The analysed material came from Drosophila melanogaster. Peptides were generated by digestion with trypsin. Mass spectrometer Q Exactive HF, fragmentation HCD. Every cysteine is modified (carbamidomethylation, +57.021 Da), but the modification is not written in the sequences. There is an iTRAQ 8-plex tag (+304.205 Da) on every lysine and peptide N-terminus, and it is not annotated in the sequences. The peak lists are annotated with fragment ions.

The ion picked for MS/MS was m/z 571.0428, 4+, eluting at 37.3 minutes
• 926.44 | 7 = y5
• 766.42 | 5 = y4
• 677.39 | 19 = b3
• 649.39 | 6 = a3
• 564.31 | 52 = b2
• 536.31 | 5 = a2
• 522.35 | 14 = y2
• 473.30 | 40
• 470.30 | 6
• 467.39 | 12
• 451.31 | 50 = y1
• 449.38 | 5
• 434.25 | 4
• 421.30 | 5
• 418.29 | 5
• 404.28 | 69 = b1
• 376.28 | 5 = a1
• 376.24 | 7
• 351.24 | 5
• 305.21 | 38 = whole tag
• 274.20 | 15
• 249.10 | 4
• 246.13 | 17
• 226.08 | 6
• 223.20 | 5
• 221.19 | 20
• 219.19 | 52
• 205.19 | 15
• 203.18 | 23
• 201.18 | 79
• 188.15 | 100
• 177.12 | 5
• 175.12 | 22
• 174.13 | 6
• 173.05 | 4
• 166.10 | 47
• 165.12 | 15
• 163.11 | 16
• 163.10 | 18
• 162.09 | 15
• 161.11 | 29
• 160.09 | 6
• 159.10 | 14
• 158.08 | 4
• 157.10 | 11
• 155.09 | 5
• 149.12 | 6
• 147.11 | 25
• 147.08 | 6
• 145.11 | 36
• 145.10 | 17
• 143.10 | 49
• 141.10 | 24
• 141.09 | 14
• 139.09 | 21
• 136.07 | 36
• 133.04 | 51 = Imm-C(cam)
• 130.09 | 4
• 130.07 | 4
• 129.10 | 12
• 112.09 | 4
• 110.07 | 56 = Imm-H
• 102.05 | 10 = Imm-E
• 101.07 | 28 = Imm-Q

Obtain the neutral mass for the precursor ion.
Taking the proton mass 1.00728 off the m/z and then multiplying by 4 gives 2280.142 Da.

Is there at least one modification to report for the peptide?
No.

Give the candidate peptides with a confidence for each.
1. VCILGDQQHCDEAK: confident